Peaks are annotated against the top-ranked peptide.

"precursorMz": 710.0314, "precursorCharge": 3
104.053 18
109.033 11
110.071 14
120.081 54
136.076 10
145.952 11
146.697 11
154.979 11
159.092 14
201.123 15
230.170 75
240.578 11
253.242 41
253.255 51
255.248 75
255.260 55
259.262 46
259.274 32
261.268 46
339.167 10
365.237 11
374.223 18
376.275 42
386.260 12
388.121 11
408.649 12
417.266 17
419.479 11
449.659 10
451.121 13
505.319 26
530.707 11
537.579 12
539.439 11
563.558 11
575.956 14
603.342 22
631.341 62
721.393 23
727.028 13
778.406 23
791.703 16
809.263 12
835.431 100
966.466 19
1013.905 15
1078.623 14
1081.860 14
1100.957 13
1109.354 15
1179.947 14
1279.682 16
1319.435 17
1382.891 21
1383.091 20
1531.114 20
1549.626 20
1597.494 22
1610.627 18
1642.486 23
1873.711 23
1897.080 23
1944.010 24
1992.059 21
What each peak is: 104.053 is Imm-M; 120.081 is Imm-F; 159.092 is Imm-W; 230.170 is cleaved tag; 374.223 is b2; 376.275 is y1; 417.266 is a3; 505.319 is y2; 603.342 is a4; 631.341 is b4; 721.393 is y4; 778.406 is b5; 835.431 is b6; 966.466 is b7
Proposed peptide: [TMT6plex]-GSAWFGMVDINSEEK[TMT6plex]
ID confidence: firm
Monoisotopic mass: 2127.0712 Da
Share of listed intensity explained: 34%
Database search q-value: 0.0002
Taxon: Mytilus galloprovincialis
Order not fixed by the main ion series: G1-S2, A3-W4, V8-N11, S12-E13

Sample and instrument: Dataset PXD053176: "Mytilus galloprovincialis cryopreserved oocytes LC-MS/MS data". The biological source of the sample is Mytilus galloprovincialis. Experimental condition: material: oocytes; multiplexed conditions: seawater control, DMSO 1.5 M, ethylene glycol 1.5 M, each cryoprotectant with flash freezing or monitored slow freezing; fraction: 5. Protease for the digest: trypsin. Instrument used: LTQ Orbitrap Elite.